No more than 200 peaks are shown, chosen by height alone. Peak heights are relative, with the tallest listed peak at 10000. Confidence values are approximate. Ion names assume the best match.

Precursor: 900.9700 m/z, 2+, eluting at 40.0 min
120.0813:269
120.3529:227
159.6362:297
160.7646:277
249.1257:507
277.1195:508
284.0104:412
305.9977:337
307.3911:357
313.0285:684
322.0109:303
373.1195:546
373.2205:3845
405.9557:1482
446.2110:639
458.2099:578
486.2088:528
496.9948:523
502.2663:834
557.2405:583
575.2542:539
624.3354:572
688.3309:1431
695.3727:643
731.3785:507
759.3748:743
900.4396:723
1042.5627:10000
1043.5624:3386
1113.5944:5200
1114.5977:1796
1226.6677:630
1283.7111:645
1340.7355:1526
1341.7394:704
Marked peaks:
373.22: y3
502.27: y4
557.24: b6-H2O
575.25: b6
624.34: b7-CH4SO
688.33: b7
695.37: b8-CH4SO
731.38: a8
759.37: b8
1042.56: y9
1043.56: y9+i
1113.59: y10
1114.60: y10+i
1226.67: y11
1283.71: y12
1340.74: y13
1341.74: y13+i
Candidate sequences:
* ALEM[Oxidation]GGLAPTQTLEPTR | 0.90
Mods: oxidation on M4
Precursor error: +9.3 ppm
Matched intensity: 79%
Bonds covered: 7 of 16
From protein: Glutamate receptor ionotropic, delta-1 (GRID1, Q9ULK0)

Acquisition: Sample source (organism): Homo sapiens. Peptides were fragmented with HCD.